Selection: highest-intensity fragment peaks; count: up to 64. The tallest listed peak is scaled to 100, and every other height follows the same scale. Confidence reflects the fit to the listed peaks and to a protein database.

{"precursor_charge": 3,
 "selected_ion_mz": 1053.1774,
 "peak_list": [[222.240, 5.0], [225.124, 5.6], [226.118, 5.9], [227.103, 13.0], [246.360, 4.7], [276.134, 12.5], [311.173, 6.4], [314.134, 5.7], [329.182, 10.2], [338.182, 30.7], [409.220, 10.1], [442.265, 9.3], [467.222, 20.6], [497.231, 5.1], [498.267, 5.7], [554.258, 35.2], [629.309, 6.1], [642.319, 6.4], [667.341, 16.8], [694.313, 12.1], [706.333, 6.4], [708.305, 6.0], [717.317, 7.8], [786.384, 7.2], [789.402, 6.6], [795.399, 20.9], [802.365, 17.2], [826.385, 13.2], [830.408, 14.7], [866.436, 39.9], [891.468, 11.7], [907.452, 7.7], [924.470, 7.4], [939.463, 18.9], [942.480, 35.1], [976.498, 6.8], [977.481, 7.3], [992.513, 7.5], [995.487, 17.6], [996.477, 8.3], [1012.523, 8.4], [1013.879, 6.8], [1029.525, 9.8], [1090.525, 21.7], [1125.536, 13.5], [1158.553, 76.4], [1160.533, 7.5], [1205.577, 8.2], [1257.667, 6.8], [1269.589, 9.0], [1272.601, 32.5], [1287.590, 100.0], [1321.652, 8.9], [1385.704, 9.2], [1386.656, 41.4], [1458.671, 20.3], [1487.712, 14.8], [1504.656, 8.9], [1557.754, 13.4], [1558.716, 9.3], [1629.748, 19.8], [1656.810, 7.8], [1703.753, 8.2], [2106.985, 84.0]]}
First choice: LSQLTGGADVSPESSVAATVEYEAQLSEYR 0.99
PTMs: none
Explained peaks:
338.182,y2
467.222,y3
554.258,y4
667.341,y5
795.399,y6
866.436,y7
995.487,y8
1158.553,y9
1287.590,y10
1386.656,y11
1487.712,y12
1558.716,y13
1629.748,y14
329.182,b3
442.265,b4
942.480,b10
1029.525,b11
977.481,y8-18
1269.589,y10-18
311.173,b3-18
826.385,b9-17
924.470,b10-18
227.103,internal-PE
314.134,internal-SPE

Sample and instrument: The sample is from Danio rerio. Sample conditions: material: regenerating mandible tissue. Protease for the digest: trypsin. The instrument in this experiment was Q Exactive HF. Processing: isotope clusters collapsed and converted to charge 1; other peaks left as measured.